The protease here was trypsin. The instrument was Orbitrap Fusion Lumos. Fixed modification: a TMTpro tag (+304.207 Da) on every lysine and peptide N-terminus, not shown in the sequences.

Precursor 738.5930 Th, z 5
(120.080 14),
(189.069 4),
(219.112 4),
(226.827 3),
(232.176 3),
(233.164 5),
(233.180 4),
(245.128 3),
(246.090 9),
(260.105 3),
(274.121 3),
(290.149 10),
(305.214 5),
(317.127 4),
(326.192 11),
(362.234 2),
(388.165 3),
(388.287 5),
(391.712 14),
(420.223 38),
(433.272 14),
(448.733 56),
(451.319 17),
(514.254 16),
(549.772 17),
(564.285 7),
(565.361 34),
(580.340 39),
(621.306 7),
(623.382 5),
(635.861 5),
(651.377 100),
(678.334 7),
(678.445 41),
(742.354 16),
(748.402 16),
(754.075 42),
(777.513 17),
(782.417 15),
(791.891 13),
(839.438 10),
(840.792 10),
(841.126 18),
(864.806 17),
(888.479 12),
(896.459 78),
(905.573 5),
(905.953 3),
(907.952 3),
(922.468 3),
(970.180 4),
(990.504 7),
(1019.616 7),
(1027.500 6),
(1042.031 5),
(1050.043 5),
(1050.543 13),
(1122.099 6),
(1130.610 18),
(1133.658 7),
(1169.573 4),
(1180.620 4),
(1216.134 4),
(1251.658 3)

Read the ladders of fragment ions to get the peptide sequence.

Precursor neutral mass is 3687.929 Da (m/z 738.5930, charge state 5+).

y series read C-terminus first; origin at water plus a proton (19.018):
y1 451.319: +432.301 = K(+304.21)
y2 565.361: +114.042 = N
y3 678.445: +113.084 = L/I
y4 777.513: +99.068 = V
y5 905.573: +128.060 = Q
y6 1019.616: +114.043 = N
y7 1133.658: +114.042 = N
Last y ion to whole peptide (MH+): 2555.28 = a gap that this step does not resolve

We read the b series from the N-terminus, starting from a proton (1.007):
b1 362.234: +361.227 = G with the terminal +304.21
b2 433.272: +71.038 = A
b3 580.340: +147.068 = F
b4 651.377: +71.037 = A
b5 782.417: +131.040 = M
b6 839.438: +57.021 = G
b7 896.459: +57.021 = G
b8 1027.500: +131.041 = M
b10 1169.573: +142.073 = maybe A + A

The complement of y 1133.658 lies 1386.71 from b 1169.573: a gap that this step does not resolve

That gives GAFAMGGM[142.073 Da][1386.71 Da]NNQVLNK; these steps do not settle the rest. Read L as L or I.

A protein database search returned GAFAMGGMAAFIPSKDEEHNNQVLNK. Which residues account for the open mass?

- AA: calculated 142.074, observed 142.073
- FIPSK(tmtpro)DEEH: calculated 1386.710, observed 1386.71
Whole peptide: calculated 3687.932 Da, measured 3687.929.

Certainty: 99%
Peak annotations: [(451.319, "y(1)"), (565.361, "y(2)"), (678.445, "y(3)"), (777.513, "y(4)"), (905.573, "y(5)"), (1019.616, "y(6)"), (1133.658, "y(7)"), (635.861, "y(8)++"), (1130.610, "y(14)++"), (754.075, "y(14)+++"), (840.792, "y(16)+++"), (362.234, "b(1)"), (433.272, "b(2)"), (580.340, "b(3)"), (651.377, "b(4)"), (782.417, "b(5)"), (839.438, "b(6)"), (896.459, "b(7)"), (1027.500, "b(8)"), (1169.573, "b(10)"), (1122.099, "y(14)-NH3++"), (623.382, "a(4)"), (189.069, "int(MG)"), (219.112, "int(AF)"), (246.090, "int(MGG)"), (260.105, "int(AMG)"), (274.121, "int(MAA)"), (290.149, "int(AFA)"), (317.127, "int(AMGG)"), (990.504, "int(PSKDEE)"), (120.080, "immonium F"), (305.214, "intact tag"), (841.126, "y(16)+++ isotope")]